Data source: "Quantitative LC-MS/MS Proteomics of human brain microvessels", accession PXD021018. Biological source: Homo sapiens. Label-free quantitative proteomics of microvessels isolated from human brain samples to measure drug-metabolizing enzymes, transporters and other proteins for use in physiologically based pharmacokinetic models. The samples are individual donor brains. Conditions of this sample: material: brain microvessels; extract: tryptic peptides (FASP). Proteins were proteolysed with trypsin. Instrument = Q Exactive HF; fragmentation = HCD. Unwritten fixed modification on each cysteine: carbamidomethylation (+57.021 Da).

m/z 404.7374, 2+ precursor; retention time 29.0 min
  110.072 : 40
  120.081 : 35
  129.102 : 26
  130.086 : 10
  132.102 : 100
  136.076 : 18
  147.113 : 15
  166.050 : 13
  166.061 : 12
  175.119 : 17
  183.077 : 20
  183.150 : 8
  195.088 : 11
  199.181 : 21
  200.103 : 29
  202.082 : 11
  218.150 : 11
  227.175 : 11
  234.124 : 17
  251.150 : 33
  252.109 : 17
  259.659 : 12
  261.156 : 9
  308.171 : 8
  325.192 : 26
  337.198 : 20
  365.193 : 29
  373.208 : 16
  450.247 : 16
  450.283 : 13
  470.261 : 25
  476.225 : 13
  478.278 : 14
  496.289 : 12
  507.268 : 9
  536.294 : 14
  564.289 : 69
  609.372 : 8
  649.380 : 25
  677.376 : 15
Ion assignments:
| m/z | ion |
|---|---|
| 110.07 | H immonium |
| 132.10 | y1 |
| 183.08 | b2-NH3 |
| 200.10 | b2 |
| 227.18 | y2-H2O |
| 252.11 | internal HGG |
| 308.17 | internal IHG |
| 365.19 | internal IHGG |
| 450.25 | b4 |
| 496.29 | y5 |
| 507.27 | b5 |
| 536.29 | a6 |
| 564.29 | b6 |
| 609.37 | y6 |
| 649.38 | a7 |
| 677.38 | b7 |
Call: AQIHGGIL [99%]
Modifications: none
Elemental formula: C36H61N11O10
Monoisotopic mass: 807.4603 Da
Intensity explained: 51%
Bonds covered: 6 of 7
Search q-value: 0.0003
Protein match: Basement membrane-specific heparan sulfate proteoglycan core protein (HSPG2, P98160)
Protein positions: 1911-1918
Organism: Homo sapiens
Stretches of unproven order: A1-Q2